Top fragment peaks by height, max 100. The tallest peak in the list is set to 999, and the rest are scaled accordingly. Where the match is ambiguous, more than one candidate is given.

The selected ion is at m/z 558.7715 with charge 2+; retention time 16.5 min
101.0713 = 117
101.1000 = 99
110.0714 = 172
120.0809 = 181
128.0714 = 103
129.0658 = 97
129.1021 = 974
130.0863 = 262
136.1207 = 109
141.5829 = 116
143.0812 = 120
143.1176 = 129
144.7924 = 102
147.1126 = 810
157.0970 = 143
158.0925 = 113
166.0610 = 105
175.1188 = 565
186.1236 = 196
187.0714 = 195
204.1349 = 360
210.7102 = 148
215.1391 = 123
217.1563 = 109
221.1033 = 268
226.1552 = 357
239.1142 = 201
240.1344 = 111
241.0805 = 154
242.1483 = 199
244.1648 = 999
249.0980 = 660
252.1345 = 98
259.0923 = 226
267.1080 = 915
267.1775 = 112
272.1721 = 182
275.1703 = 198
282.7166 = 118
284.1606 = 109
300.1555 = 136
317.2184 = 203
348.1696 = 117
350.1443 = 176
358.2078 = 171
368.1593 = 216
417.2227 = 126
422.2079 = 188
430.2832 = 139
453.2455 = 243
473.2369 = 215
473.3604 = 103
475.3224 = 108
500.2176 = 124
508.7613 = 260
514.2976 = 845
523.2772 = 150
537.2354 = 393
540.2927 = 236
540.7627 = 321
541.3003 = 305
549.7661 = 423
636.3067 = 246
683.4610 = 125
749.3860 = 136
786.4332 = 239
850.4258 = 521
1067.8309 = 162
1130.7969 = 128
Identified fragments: 129.1021: y1-H2O | 267.1080: b2 | 147.1126: y1 | 249.0980: b2-H2O | 850.4258: y8 | 549.7661: parent-H2O^2 | 537.2354: y5 | 204.1349: y2 | 130.0863: y1-NH3 | 636.3067: y6 | 786.4332: y8-CH4SO | 368.1593: b3 | 473.2369: y5-CH4SO | 239.1142: a2 | 275.1703: y3 | 186.1236: y2-H2O | 422.2079: y4 | 350.1443: b3-H2O | 110.0714: imm(H) | 358.2078: y4-CH4SO | 749.3860: y7 | 348.1696: b6^2
Sequence: EHTLVN[Deamidated]M[Oxidation]AGK
Reliability: very strong, 99%
PTMs: deamidation on N6 and oxidation on M7 | Formula: C46H77N13O17S | Error: +0.3 ppm | Share of listed intensity explained: 46% | Cleavages seen: 8 of 9 | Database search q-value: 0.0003 | Source protein: carbonic anhydrase (AXG93_1865s1160, A0A176WG83) | Taxon: Marchantia polymorpha | Stretches of unproven order: E1-H2

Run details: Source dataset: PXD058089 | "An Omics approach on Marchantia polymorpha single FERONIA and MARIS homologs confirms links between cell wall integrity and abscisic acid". organism=Marchantia polymorpha. Peptides were produced with trypsin as the protease. Peptides were fragmented with HCD and the spectra were recorded on Q Exactive Plus.